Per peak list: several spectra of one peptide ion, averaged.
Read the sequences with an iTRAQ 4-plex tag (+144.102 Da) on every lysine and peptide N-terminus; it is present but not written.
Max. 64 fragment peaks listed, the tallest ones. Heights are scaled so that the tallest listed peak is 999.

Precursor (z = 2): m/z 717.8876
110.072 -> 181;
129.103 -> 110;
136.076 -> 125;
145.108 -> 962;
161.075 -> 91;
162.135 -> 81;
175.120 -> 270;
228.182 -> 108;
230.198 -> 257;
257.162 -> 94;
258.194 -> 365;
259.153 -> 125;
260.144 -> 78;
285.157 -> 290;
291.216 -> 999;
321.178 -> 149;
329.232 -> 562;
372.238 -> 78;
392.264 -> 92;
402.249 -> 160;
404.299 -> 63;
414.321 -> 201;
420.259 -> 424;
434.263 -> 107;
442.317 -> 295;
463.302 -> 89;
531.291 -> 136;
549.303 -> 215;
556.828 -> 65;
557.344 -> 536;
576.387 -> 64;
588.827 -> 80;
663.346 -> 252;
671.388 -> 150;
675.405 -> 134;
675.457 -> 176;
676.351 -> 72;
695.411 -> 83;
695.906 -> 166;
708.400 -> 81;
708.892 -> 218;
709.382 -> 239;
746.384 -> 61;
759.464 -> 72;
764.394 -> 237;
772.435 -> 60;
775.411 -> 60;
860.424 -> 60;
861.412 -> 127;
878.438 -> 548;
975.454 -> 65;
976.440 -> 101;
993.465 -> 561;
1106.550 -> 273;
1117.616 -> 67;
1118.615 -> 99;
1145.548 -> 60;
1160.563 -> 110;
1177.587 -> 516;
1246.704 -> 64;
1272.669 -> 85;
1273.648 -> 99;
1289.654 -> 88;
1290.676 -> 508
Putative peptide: IAIDNTNEEK 99%
Mods: only the fixed ones | Formula: C55[13C]6H103N15[15N]2O22 | Explained intensity: 67% | Residues whose order the peaks leave open: none
Ions assigned: y(1) at 291.216, y(2) at 420.259, y(3) at 549.303, y(4) at 663.346, y(5) at 764.394, y(6) at 878.438, y(7) at 993.465, y(8) at 1106.550, y(9) at 1177.587, b(1) at 258.194, b(2) at 329.232, b(3) at 442.317, b(4) at 557.344, b(5) at 671.388, b(6) at 772.435, y(2)-18 at 402.249, y(3)-18 at 531.291, y(5)-18 at 746.384, y(6)-18 at 860.424, y(6)-17 at 861.412, y(7)-18 at 975.454, y(7)-17 at 976.440, y(9)-17 at 1160.563, a(1) at 230.198, a(3) at 414.321, p-18(2+) at 708.892, p-17(2+) at 709.382, cleaved tag at 145.108

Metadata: Sample from Plasmodium falciparum. Peptides were fragmented with HCD.